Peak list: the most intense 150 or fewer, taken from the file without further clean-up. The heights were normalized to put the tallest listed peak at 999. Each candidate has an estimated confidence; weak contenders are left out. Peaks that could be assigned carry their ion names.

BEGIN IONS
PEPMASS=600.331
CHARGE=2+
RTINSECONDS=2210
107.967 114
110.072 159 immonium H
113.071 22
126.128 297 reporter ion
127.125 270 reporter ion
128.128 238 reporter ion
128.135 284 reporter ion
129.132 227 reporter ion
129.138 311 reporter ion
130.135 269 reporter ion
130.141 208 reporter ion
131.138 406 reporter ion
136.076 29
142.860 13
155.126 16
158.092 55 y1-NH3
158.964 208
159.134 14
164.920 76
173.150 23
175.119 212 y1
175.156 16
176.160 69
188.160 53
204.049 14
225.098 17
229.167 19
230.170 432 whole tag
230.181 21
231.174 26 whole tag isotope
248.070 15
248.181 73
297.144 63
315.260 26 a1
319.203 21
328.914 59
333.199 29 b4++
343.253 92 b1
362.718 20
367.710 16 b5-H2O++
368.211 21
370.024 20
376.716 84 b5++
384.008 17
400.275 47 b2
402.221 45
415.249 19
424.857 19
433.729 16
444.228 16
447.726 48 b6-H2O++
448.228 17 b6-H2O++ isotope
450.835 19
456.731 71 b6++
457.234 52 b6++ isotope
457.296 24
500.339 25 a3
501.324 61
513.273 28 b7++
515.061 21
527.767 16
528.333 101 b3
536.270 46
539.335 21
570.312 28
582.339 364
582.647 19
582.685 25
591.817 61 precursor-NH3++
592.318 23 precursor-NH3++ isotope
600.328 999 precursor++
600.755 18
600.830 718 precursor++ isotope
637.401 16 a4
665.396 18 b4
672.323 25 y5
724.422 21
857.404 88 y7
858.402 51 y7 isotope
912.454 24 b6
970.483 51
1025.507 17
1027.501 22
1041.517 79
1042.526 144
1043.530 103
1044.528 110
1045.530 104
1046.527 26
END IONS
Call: (tmt)-LGQHSC(cam)LR [probable, 90%]
Modifications: a TMT 6/10/11-plex tag on the N-terminus and carbamidomethylation on C6
Elemental formula: C47[13C]4H87N16[15N]O14S
Calculated mass: 1198.6444 Da
Intensity explained: 71%
Cleavages seen: 7 of 7
Protein match: Zinc finger protein 330 (Znf330, Q922H9)
Species: Mus musculus
Precursor neutral mass: 1198.647 Da

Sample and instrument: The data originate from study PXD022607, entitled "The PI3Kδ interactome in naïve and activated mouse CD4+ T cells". The biological material was derived from Mus musculus. Sample conditions: material: CD4+ T cell blasts; extract: streptavidin affinity purification; mixed: p110δ-AviTag vs control pull-down, unstimulated vs TCR-stimulated. Protease: trypsin. The fragmentation method was HCD, and the measurements were made on Q Exactive Plus.